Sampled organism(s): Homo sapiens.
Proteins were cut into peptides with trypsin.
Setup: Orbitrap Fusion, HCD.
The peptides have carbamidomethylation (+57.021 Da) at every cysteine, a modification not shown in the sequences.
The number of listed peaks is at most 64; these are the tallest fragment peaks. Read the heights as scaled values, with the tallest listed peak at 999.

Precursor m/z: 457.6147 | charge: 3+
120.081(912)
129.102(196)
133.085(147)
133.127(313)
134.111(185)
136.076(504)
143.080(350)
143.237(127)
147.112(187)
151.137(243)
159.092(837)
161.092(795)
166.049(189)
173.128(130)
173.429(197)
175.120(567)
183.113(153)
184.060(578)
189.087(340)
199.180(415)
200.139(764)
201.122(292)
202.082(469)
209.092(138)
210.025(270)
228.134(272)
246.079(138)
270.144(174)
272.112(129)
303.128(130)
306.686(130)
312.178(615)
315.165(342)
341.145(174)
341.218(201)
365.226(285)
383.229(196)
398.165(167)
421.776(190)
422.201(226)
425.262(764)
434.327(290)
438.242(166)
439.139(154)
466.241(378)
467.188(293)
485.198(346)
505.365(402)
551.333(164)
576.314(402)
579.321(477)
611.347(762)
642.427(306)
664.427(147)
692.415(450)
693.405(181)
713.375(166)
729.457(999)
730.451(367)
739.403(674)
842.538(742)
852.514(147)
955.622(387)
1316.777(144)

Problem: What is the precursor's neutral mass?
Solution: 1369.822 Da, i.e. (m/z − 1.00728) × 3.

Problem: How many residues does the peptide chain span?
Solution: A total of 13 residues.

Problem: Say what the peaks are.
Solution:
| m/z | ion |
|---|---|
| 729.457 | y7 |
| 161.092 | a2 |
| 842.538 | y8 |
| 505.365 | y5 |
| 955.622 | y9 |
| 315.165 | internal SNL |
| 189.087 | b2 |
| 133.127 | y1-H2O |
| 642.427 | y6 |
| 434.327 | y4 |
| 365.226 | y7++ |
| 151.137 | y1 |
| 341.218 | internal NLL |
| 421.776 | y8++ |
| 134.111 | y1-NH3 |
| 303.128 | b3 |

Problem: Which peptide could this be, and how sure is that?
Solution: TSNLLLSHAGILK[+4.0251] (0.99)